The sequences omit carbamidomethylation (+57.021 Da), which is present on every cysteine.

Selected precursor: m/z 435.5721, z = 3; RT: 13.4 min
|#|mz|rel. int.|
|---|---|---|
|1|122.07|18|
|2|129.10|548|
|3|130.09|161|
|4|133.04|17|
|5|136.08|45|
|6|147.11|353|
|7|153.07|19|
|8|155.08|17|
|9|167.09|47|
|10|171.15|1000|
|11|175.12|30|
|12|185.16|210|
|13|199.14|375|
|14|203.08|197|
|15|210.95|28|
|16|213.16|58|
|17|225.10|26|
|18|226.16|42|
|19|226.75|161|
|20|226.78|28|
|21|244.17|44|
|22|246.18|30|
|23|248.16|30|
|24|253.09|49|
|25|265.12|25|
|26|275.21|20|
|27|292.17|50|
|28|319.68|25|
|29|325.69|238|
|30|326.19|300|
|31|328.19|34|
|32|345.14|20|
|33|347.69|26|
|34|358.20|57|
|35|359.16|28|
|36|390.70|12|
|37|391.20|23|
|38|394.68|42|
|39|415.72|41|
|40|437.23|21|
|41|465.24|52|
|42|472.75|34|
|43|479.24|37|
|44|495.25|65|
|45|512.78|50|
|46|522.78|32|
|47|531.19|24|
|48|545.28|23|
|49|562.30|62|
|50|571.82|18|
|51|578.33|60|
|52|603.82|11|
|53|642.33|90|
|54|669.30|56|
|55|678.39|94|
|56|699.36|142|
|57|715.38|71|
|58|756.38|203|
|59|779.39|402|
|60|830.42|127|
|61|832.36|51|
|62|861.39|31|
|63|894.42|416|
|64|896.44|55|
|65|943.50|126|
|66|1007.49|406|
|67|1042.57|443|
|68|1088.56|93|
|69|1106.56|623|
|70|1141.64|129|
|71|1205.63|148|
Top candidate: VVVLDHGM(+15.99)YKK, 99%
Molecular formula: C59H97N15O16S
Explained intensity: 70%
Backbone bonds with an ion: 8 of 10
Measured neutral mass: 1303.694 Da
Termini: one end was not made by the enzyme
Identified fragments:
a2 171.15
y9 1106.56
y1-H2O 129.10
y9-CH4SO 1042.57
y7 894.42
y8 1007.49
y6 779.39
b2 199.14
y1 147.11
int. VL-CO 185.16
y1-NH3 130.09
y10 1205.63
y10-CH4SO 1141.64
y7-CH4SO 830.42
y8-CH4SO 943.50
y9-H2O 1088.56
y5 642.33
y8-H2O++ 495.25
y5-CH4SO 578.33
int. VL 213.16
int. VLDH 465.24
int. YK 292.17
int. DH 253.09
imm. Y 136.08
int. VLD 328.19
int. DH-CO 225.10
y2 275.21

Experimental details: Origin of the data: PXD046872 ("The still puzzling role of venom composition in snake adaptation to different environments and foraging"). The sample: material: venom (pooled per species); extract: in-solution tryptic digest (FASP); setting: wild-caught, Amazon rainforest. The proteins were cleaved with trypsin. Which instrument? Orbitrap Exploris 480.